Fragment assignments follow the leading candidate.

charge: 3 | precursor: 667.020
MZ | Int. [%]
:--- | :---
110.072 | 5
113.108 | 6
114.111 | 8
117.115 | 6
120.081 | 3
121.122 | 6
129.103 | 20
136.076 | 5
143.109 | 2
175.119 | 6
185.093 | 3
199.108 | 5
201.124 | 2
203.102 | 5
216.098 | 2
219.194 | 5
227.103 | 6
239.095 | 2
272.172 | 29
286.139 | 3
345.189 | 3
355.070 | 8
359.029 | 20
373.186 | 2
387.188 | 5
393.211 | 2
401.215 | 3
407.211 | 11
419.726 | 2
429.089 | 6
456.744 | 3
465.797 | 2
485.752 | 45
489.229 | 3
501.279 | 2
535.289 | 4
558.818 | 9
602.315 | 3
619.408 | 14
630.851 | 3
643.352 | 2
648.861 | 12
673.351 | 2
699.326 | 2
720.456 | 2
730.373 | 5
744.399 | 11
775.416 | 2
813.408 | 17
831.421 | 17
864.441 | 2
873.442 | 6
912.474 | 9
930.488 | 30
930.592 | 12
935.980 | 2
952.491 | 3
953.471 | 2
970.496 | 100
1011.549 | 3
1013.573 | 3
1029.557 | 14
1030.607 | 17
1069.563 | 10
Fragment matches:
ion	m/z
y1 +R	175.119
y2 +P	272.172
y3 +E	401.215
y5 +NK	643.352
y6 +T	744.399
y7 +E	873.442
y8 +P	970.496
y8^2	485.752
y9 +V	1069.563
y9^2	535.289
y18^2	935.980
b5	489.229
b6 +I	602.315
b7 +A	673.351
b8 +G	730.373
b9 +T	831.421
b10 +V	930.488
b11 +V	1029.557
b17^2	864.441
y8-H2O	952.491
y8-NH3	953.471
b2-NH3	199.108
b9-H2O	813.408
b9-H2O^2	407.211
b10-H2O	912.474
b10-H2O^2	456.744
b11-H2O	1011.549
int(TV)	201.124
int(TN)	216.098
int(PE)	227.103
int(GDI)	286.139
int(TGDI)	387.188
int(PETNKE)	699.326
Ranking:
* KSTGDIAGTVVPETNKEPR, probability 99%
Molecular formula: C84H143N25O31; Monoisotopic mass: 1998.0382 Da; Backbone bonds with an ion: 14 of 18; Source protein: Tight junction protein 2 (TJP2, Q9UDY2); Protein positions: 460-478; Precursor neutral mass: 1998.038 Da; Order taken from the database: S2-D5, N15-K16

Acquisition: The sample comes from Homo sapiens. Experimental condition: material: kidney tissue; method: LC-MS/MS, Q Exactive HF. The spectra were recorded with HCD fragmentation.